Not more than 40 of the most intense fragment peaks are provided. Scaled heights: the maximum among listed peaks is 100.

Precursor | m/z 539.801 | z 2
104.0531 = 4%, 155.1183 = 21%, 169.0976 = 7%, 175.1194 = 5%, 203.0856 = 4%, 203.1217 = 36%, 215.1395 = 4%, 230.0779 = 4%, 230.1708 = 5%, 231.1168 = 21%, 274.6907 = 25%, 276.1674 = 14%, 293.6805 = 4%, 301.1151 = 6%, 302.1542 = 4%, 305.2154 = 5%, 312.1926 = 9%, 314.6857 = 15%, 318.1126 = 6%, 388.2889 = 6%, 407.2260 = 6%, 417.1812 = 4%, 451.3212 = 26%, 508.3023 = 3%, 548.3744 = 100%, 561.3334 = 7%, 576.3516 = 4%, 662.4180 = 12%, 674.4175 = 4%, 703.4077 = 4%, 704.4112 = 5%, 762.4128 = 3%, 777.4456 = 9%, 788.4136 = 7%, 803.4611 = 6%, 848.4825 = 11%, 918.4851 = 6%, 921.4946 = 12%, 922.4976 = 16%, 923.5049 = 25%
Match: VMADNPK(tmtpro)
P(correct): 99%
Modified residues: a TMTpro tag on K7 | Monoisotopic mass: 1077.5813 Da | Intensity explained: 53% | Backbone bonds with an ion: 5 of 6 | Protein match: Enoyl-CoA delta isomerase 1, mitochondrial (Eci1, P42125) | Measured neutral mass: 1077.587 Da
Fragment ions: 548.37 -> y(2), 203.12 -> a(2), 451.32 -> y(1), 231.12 -> b(2), 662.42 -> y(3), 848.48 -> y(5), 777.45 -> y(4), 318.11 -> int. MAD, 301.12 -> int. ADN, 305.22 -> cleaved tag, 417.18 -> b(4), 203.09 -> int. MA, 230.08 -> int. DN, 104.05 -> imm. M, 302.15 -> b(3)

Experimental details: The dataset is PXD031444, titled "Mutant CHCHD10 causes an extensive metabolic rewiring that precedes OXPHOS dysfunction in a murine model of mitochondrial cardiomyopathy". Organism(s): Mus musculus. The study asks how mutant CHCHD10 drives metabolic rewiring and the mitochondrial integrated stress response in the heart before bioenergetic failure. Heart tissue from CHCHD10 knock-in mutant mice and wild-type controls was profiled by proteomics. Conditions of this sample: material: heart. Digest: trypsin. Mass spectrometer: Orbitrap Fusion Lumos. Fragmentation method: HCD.